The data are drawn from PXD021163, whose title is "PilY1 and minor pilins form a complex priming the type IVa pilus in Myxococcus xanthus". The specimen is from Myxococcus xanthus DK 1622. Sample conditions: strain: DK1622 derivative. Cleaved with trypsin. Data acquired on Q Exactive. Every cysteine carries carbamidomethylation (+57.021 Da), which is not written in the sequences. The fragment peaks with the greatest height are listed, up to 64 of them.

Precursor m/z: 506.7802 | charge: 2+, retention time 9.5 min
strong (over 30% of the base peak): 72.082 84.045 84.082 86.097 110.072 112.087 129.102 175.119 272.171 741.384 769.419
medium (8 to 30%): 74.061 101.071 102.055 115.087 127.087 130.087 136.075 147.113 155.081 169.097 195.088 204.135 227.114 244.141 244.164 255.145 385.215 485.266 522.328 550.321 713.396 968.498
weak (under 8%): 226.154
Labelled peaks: y1 +R 175.119, y2 +P 272.171, y7 769.419, y7 2+ 385.215, b2 +SR 244.141, b7 741.384, y2-NH3 255.145, b2-NH3 227.114, a7 713.396, V immonium 72.082, T immonium 74.061, E-H2O immonium 84.045, E immonium 102.055, R-NH3 immonium 112.087
ID: SRPAVTEPR
Confidence in the match: strong
Molecular formula: C42H73N15O14
Calculated monoisotopic mass: 1011.5461 Da
Mass error: -0.3 ppm
Intensity explained: 49%
Bonds covered: 3 of 8
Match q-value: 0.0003
Protein's organism: Myxococcus xanthus
Stretches of unproven order: S1-R2, P3-E7